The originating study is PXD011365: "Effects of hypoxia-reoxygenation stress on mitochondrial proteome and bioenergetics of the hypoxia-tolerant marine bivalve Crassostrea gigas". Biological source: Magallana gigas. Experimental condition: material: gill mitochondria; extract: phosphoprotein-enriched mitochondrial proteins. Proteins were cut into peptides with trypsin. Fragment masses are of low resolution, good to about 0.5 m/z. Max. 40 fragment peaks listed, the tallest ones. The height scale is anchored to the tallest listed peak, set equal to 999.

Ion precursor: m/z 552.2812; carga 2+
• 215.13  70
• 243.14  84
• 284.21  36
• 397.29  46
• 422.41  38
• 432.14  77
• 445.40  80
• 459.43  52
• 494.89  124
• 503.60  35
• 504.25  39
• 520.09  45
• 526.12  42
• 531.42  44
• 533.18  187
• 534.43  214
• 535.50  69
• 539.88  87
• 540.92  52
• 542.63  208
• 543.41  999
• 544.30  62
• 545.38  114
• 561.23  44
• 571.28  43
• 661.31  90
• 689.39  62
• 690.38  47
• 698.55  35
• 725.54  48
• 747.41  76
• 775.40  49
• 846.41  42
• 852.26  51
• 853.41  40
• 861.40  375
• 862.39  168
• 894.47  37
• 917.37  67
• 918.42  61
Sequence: LESLQGEAEK
ID confidence: fairly confident, 90%
Mods: none | Molecular formula: C46H78N12O19 | Precursor mass error: -2.5 ppm | Intensity explained: 49% | Bond coverage: 3 of 9 | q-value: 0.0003 | Observed mass: 1102.548 Da
Ion assignments:
• 215.13  70 a2
• 243.14  84 b2
• 284.21  36 ?
• 397.29  46 ?
• 422.41  38 ?
• 432.14  77 ?
• 445.40  80 ?
• 459.43  52 ?
• 494.89  124 ?
• 503.60  35 ?
• 504.25  39 ?
• 520.09  45 ?
• 526.12  42 ?
• 531.42  44 ?
• 533.18  187 y5
• 534.43  214 ?
• 535.50  69 ?
• 539.88  87 ?
• 540.92  52 ?
• 542.63  208 ?
• 543.41  999 p-18^2+
• 544.30  62 ?
• 545.38  114 ?
• 561.23  44 ?
• 571.28  43 b5
• 661.31  90 y6
• 689.39  62 ?
• 690.38  47 ?
• 698.55  35 ?
• 725.54  48 ?
• 747.41  76 ?
• 775.40  49 ?
• 846.41  42 ?
• 852.26  51 ?
• 853.41  40 ?
• 861.40  375 y8
• 862.39  168 y8 isotope
• 894.47  37 ?
• 917.37  67 ?
• 918.42  61 ?